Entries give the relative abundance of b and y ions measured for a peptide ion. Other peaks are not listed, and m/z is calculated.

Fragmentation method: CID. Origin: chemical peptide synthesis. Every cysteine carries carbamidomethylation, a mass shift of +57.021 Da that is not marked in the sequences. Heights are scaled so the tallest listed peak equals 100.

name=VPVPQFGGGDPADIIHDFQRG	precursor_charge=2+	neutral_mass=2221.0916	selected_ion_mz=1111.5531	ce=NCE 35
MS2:
507.267   9 "y4"
622.294   5 "y5"
668.377   3 "b6"
759.353   13 "y6"
851.403   4 "y16^2"
872.437   8 "y7"
954.468   39 "b10"
963.958   100 "y18^2"
985.521   19 "y8"
995.987   1 "b19^2"
1013.492   9 "y19^2"
1062.019   2 "y20^2"
1074.037   8 "b20^2"
1100.548   2 "y9"
1237.585   8 "b13"
1268.638   65 "y11"
1350.669   2 "b14"
1383.665   2 "y12"
1440.687   1 "y13"
1463.753   3 "b15"
1497.708   2 "y14"
1554.729   5 "y15"
1600.812   3 "b16"
1701.798   2 "y16"
1715.839   4 "b17"
1926.909   2 "y18"
$$$$

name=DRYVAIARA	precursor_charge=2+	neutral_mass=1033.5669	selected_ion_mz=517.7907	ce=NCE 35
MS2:
272.135   2 "b2"
430.277   3 "y4"
460.277   100 "y8^2"
473.267   7 "b8^2"
501.314   7 "y5"
600.383   4 "y6"
605.304   2 "b5"
718.388   5 "b6"
763.446   9 "y7"
789.425   3 "b7"
$$$$

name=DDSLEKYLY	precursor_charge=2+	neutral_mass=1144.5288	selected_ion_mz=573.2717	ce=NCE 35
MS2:
182.081   31 "y1"
231.061   5 "b2"
295.165   10 "y2"
318.093   5 "b3"
426.193   2 "b7^2"
431.177   4 "b4"
458.229   6 "y3"
482.735   16 "b8^2"
515.758   5 "y8^2"
560.220   9 "b5"
586.324   9 "y4"
688.315   4 "b6"
715.366   22 "y5"
828.450   6 "y6"
851.378   18 "b7"
915.482   8 "y7"
964.462   100 "b8"
$$$$